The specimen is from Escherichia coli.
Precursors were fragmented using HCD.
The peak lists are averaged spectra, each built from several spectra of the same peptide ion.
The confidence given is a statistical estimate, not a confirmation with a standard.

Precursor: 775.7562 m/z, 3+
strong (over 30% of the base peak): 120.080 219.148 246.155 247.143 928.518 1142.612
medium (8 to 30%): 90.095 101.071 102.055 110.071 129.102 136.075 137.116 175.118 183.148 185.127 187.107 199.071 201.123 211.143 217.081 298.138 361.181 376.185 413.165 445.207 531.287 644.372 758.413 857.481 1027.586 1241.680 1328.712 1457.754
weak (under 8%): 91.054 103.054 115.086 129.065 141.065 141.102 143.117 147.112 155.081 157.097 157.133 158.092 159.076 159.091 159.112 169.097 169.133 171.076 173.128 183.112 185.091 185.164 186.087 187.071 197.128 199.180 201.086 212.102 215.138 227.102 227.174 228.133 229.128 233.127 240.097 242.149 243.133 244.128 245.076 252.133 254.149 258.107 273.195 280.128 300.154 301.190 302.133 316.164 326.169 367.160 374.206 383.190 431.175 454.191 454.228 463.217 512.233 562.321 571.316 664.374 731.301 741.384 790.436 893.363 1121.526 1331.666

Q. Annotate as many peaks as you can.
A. 102.055 = a1, 120.080 = imm. F, 157.133 = int(LA-CO), 158.092 = y1-NH3, 159.076 = int(DA-CO), 159.112 = int(SV-CO), 169.097 = int(SV-H2O), 175.118 = y1, 185.127 = int(LA), 187.071 = int(DA), 187.107 = int(SV), 199.071 = int(ES-H2O), 215.138 = a2, 217.081 = int(ES), 219.148 = int(FV-CO), 228.133 = int(NL), 229.128 = y2-NH3, 243.133 = b2, 244.128 = int(ATA), 246.155 = y2, 247.143 = int(FV), 300.154 = int(IDA), 302.133 = int(SVD), 361.181 = y3, 376.185 = int(FVE), 431.175 = int(ESVD), 463.217 = int(FVES), 531.287 = y5, 644.372 = y6, 741.384 = y7-NH3, 758.413 = y7, 857.481 = y8, 928.518 = y9, 1027.586 = y10, 1142.612 = y11, 1241.680 = y12, 1328.712 = y13, 1457.754 = y14

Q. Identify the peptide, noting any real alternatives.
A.
- ELATAK(+8)FVESVDVAVNLGIDAR (99%)

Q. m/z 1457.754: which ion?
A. The peak at m/z 1457.754 is the ion y14, which here means the last 14 residues (ESVDVAVNLGIDAR), charge 1+.

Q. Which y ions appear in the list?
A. y1, y2, y3, y5, y6, y7, y8, y9, y10, y11, y12, y13 and y14.

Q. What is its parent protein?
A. Large ribosomal subunit protein uL1 (rplA, P0A7L0), residues 32 to 53.